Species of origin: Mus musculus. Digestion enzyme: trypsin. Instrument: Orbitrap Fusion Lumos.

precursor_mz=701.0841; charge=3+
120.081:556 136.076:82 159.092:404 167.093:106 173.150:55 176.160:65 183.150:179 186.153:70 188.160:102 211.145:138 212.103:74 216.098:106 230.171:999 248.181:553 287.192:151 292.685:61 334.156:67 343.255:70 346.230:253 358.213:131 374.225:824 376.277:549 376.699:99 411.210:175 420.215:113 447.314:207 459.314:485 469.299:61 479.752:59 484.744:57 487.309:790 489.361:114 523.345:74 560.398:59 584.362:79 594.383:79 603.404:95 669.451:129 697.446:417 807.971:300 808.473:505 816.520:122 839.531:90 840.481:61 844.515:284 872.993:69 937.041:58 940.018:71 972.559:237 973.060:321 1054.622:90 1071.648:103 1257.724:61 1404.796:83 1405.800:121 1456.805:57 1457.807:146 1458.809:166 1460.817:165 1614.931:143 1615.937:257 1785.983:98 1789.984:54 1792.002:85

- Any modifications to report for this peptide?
  Yes. What should be reported: a TMT 6/10/11-plex tag on the N-terminus and a TMT 6/10/11-plex tag on K14.

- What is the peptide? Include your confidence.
  (tmt)-GSIPIFWSQRPNLK(tmt)
Confidence in the match: confident, 99%

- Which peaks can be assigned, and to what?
  immonium F = 120.081 | immonium W = 159.092 | int IP-CO = 183.150 | int IP = 211.145 | int PN = 212.103 | int SQ = 216.098 | whole tag = 230.171 | b1 = 287.192 | int FW = 334.156 | a2 = 346.230 | int PIF = 358.213 | b2 = 374.225 | y1 = 376.277 | a3 = 459.314 | b3-H2O = 469.299 | b3 = 487.309 | y2 = 489.361 | b4 = 584.362 | y3 = 603.404 | a5 = 669.451 | b5 = 697.446 | y11++ = 807.971 | y11++ isotope = 808.473 | a6 = 816.520 | y5-NH3 = 839.531 | b6 = 844.515 | y7-NH3 = 1054.622 | y7 = 1071.648 | y8 = 1257.724 | y9 = 1404.796 | y9 isotope = 1405.800 | y11 = 1614.931 | y11 isotope = 1615.937

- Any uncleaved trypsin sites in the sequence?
  Count: 0.

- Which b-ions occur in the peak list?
  b1, b2, b3, b4, b5 and b6.

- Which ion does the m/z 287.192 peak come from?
  That's b1 at m/z 287.192, in other words the first residue (G), charge 1+.